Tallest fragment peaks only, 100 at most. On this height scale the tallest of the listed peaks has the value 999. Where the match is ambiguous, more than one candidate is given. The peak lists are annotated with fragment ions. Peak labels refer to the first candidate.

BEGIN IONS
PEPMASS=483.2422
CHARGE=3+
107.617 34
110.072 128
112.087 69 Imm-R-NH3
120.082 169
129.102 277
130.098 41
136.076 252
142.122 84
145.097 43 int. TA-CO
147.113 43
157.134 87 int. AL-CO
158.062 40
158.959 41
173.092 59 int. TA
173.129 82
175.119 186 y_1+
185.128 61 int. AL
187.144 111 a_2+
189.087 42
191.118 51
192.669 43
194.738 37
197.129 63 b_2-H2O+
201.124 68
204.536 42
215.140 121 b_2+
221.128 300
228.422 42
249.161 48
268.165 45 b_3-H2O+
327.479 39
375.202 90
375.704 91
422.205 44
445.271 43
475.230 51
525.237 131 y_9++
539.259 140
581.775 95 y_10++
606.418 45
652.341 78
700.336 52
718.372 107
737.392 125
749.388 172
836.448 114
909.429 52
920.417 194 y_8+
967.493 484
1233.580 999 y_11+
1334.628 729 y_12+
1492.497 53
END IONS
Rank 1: ITALESESGDNRR - secure
Mods: none
Elemental formula: C57H98N20O24
Monoisotopic mass: 1446.7063 Da
Bond coverage: 6 of 12

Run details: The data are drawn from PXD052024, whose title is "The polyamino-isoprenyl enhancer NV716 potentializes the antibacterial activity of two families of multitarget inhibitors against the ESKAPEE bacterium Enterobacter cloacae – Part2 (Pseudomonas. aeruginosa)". The sample analysed here came from Pseudomonas aeruginosa BWHPSA046. Recorded for this sample: strain: PAO1; material: total cell lysate; extract: streptavidin enrichment of desthiobiotin-clicked proteins. Proteins were subjected to digestion with trypsin. The mass spectrometer used for acquisition was Q Exactive Plus. Peaks come from MaxQuant's processed lists, in which most multiply charged fragments are given as 1+.